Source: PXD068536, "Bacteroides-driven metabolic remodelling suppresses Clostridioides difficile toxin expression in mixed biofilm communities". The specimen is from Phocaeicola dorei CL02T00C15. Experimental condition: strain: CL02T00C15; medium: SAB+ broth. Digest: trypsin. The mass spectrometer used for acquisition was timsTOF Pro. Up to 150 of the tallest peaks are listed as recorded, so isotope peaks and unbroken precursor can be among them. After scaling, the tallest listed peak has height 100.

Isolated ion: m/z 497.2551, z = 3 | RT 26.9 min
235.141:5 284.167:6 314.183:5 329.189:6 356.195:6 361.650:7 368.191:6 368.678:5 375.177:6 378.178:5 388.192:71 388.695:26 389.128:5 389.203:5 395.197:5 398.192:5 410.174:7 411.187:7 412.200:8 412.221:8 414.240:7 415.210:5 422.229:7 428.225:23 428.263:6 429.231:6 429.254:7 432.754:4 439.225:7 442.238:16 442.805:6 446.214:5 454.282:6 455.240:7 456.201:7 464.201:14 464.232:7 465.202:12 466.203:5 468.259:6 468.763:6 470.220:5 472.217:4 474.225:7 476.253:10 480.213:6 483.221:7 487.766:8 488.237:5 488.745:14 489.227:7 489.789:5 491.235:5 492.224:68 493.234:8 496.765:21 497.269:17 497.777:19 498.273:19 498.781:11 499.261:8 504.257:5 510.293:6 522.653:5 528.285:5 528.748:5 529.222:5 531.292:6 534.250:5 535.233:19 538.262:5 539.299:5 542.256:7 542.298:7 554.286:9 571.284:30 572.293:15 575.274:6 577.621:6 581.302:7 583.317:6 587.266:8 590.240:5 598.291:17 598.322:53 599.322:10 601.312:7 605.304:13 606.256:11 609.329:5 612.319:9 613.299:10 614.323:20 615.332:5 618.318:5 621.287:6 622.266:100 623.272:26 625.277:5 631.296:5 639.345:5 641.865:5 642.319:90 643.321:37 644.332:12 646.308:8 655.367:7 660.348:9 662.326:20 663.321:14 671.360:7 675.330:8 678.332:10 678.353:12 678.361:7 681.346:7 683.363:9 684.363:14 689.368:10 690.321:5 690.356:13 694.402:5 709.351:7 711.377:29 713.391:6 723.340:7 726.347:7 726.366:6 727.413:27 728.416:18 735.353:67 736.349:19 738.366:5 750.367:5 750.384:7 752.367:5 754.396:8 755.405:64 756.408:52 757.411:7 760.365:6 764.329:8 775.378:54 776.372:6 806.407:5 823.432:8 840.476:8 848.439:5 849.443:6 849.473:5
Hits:
1. VRGEEAIISADDSK - 0.99
Chemical formula: C61H104N18O25 | Calculated monoisotopic mass: 1488.7420 Da | Precursor error: +1.0 ppm | Matched intensity: 35% | Taxon: Phocaeicola dorei | Observed mass: 1488.743 Da | Stretches of unproven order: G3-E4, D11-K14
Peak annotations:
464.20: y4
535.23: y5
622.27: y6
735.35: y7
848.44: y8
412.20: y12+++
464.23: y13+++
442.24: b4
571.28: b5
642.32: b6
755.41: b7
738.37: b7-NH3
663.32: b13-H2O++
614.32: a6
727.41: a7
389.13: internal SADD
472.22: internal RGEE
615.33: a6 iso1
623.27: y6 iso1
643.32: b6 iso1
728.42: a7 iso1
736.35: y7 iso1
756.41: b7 iso1
757.41: b7 iso2
849.44: y8 iso1